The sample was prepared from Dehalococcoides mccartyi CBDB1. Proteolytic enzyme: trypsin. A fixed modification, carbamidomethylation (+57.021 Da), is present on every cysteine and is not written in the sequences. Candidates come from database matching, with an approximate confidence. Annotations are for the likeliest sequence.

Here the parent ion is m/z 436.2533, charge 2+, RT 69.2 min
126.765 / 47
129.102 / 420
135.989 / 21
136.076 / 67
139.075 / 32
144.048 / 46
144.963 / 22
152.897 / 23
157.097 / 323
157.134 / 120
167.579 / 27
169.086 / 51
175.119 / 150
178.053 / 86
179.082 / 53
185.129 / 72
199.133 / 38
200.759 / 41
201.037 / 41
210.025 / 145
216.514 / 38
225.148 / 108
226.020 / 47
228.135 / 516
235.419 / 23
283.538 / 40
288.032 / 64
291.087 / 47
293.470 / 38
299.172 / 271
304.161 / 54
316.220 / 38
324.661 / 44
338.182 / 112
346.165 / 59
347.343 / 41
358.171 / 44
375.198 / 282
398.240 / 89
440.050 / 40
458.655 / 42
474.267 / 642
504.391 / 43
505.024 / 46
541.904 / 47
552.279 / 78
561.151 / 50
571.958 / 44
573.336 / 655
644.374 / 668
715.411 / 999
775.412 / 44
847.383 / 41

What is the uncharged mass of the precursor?
870.492 Da, calculated as (m/z − 1.00728) × 2.

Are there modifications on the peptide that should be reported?
Yes, record carbamylation on the N-terminus.

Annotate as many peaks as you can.
715.411 -> y_7; 644.374 -> y_6; 573.336 -> y_5; 474.267 -> y_4; 228.135 -> b_2; 129.102 -> a_1; 157.097 -> b_1; 375.198 -> y_3; 299.172 -> b_3; 175.119 -> y_1; 398.240 -> b_4; 304.161 -> y_2; 358.171 -> y_3-NH3

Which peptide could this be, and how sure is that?
(carb)-IAAVVAER (85%)

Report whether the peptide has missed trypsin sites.
Missed sites: 0.